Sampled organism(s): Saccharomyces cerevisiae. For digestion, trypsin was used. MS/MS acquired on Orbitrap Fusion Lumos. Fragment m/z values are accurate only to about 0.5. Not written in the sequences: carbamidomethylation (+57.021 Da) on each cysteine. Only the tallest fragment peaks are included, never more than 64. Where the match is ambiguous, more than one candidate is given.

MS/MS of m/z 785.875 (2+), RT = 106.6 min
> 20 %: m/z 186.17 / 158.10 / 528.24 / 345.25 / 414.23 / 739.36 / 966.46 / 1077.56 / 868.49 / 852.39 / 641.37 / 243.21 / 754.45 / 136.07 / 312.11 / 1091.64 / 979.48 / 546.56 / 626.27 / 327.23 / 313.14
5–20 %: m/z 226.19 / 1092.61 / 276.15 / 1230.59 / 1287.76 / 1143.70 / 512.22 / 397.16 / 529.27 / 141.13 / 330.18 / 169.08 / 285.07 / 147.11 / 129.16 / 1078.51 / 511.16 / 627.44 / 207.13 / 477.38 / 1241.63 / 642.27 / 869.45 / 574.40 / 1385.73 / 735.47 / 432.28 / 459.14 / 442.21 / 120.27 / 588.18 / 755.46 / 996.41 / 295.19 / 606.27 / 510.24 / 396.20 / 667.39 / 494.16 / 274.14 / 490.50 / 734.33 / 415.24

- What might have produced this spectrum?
  NAGSFQNLLNS(ph)PTK
Posterior probability: 0.98

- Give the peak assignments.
  y1-H2O (129.16); y1 (147.11); a2 (158.10); b2-NH3 (169.08); b2 (186.17); b3-NH3 (226.19); b3 (243.21); b4-H2O (312.11); y3-H2O (327.23); b4 (330.18); y3 (345.25); y4-H3PO4 (414.23); y4-H3PO4 isotope (415.24); b5-H2O (459.14); b5 (477.38); y4 (512.22); y5-H3PO4 (528.24); y5-H3PO4 isotope (529.27); b6-NH3 (588.18); y5 (626.27); y6-H3PO4 (641.37); y6-H3PO4 isotope (642.27); y6 (739.36); y7-H3PO4 (754.45); y7-H3PO4 isotope (755.46); y7 (852.39); y8-H3PO4 (868.49); y8-H3PO4 isotope (869.45); y8 (966.46); y9-NH3 (1077.56); y9-NH3 isotope (1078.51); y10-H3PO4 (1143.70); y11-H3PO4 (1230.59); y10 (1241.63); y12-H3PO4 (1287.76); y12 (1385.73)

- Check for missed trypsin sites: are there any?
  None present.

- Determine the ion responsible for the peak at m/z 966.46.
  At m/z 966.46 the ion is y8, which denotes the last 8 residues (NLLNSPTK), charge 1+.

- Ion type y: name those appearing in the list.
  y1, y3, y4, y5, y6, y7, y8, y10 and y12.